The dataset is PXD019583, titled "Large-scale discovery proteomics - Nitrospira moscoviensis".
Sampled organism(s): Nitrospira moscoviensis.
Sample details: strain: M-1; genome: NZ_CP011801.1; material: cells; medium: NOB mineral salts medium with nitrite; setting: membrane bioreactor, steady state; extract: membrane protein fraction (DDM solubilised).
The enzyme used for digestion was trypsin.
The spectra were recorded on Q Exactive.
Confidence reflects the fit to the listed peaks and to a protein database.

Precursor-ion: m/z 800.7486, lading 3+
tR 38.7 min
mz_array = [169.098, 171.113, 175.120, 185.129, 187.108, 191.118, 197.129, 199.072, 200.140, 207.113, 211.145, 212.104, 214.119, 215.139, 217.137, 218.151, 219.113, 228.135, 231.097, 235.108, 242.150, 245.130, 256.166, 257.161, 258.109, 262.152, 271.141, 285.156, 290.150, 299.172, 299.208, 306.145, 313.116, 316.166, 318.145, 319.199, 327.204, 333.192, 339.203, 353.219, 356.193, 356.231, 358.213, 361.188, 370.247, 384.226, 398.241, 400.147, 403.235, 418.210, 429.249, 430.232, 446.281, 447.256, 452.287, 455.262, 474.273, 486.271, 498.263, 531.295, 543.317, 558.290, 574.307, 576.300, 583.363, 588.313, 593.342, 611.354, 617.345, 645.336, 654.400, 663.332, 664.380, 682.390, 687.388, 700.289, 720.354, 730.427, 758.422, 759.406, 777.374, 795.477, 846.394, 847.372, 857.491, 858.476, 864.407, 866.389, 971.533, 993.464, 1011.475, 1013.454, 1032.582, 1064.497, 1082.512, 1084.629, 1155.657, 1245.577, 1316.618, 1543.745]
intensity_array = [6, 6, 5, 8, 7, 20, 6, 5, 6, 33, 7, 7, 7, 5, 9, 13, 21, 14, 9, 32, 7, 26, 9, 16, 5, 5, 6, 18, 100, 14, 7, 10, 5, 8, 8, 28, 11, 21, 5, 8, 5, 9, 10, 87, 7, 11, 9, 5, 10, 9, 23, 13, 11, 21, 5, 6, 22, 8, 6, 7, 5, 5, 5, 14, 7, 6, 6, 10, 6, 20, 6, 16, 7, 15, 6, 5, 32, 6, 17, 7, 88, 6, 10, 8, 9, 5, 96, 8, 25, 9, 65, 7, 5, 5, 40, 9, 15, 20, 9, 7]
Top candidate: AAFAIGGGIVGGLAYAFSGGSEQTAK
Match probability: 0.99
PTMs: none | Chemical formula: C108H166N28O34 | Precursor mass error: +4.9 ppm | Matched intensity: 74% | Backbone bonds with an ion: 21 of 25 | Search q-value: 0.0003 | Taxon: Nitrospira moscoviensis | Residues whose order the peaks leave open: A1-F3, A25-K26
Fragment assignments: [(218.151, "y2"), (319.199, "y3"), (447.256, "y4"), (576.300, "y5"), (663.332, "y6"), (720.354, "y7"), (777.374, "y8"), (864.407, "y9"), (1011.475, "y10"), (1082.512, "y11"), (1245.577, "y12"), (1316.618, "y13"), (1543.745, "y16"), (290.150, "b3"), (361.188, "b4"), (474.273, "b5"), (531.295, "b6"), (588.313, "b7"), (645.336, "b8"), (758.422, "b9"), (857.491, "b10"), (971.533, "b12"), (1155.657, "b14"), (200.140, "y2-H2O"), (429.249, "y4-H2O"), (430.232, "y4-NH3"), (558.290, "y5-H2O"), (846.394, "y9-H2O"), (847.372, "y9-NH3"), (993.464, "y10-H2O"), (1064.497, "y11-H2O"), (262.152, "a3"), (333.192, "a4"), (617.345, "a8"), (730.427, "a9"), (171.113, "internal-IG"), (185.129, "internal-AI"), (191.118, "internal-AF-CO"), (207.113, "internal-AY-CO"), (214.119, "internal-VGG"), (219.113, "internal-AF"), (228.135, "internal-IGG"), (235.108, "internal-AY"), (242.150, "internal-AIG"), (258.109, "internal-EQ"), (285.156, "internal-IGGG"), (299.172, "internal-AIGG"), (306.145, "internal-AYA"), (327.204, "internal-GGIV"), (403.235, "internal-AFAI")]